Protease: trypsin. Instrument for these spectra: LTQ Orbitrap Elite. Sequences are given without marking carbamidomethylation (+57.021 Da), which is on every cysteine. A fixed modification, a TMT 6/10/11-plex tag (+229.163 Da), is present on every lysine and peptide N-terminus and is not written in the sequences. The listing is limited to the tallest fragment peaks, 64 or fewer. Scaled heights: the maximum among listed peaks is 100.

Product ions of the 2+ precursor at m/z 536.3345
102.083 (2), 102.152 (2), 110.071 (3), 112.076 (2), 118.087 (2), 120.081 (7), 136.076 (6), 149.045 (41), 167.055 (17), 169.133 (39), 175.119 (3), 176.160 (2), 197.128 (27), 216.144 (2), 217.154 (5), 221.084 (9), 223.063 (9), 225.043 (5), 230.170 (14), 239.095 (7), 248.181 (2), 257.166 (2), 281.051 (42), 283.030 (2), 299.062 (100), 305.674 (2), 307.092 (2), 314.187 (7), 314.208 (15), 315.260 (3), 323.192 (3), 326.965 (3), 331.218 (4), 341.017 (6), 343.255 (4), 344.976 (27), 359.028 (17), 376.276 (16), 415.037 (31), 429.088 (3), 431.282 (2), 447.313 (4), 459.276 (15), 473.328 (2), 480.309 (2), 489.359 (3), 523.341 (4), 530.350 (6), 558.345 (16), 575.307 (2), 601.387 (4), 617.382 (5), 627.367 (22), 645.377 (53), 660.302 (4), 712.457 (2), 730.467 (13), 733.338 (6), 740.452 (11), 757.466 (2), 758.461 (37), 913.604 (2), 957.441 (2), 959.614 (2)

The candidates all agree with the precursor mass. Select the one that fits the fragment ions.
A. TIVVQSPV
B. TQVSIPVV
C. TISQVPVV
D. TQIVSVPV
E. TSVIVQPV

The answer is TQVSIPVV, option B.

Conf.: very strong
Fragment matches:
ion	m/z
b4	645.377
b5	758.461
b4-H2O	627.367
b3	558.345
y3	314.208
b2	459.276
tag ion	230.170
a5	730.467
b5-H2O	740.452
a3	530.350
y2	217.154
a4	617.382
b1	331.218
a2	431.282
y1	118.087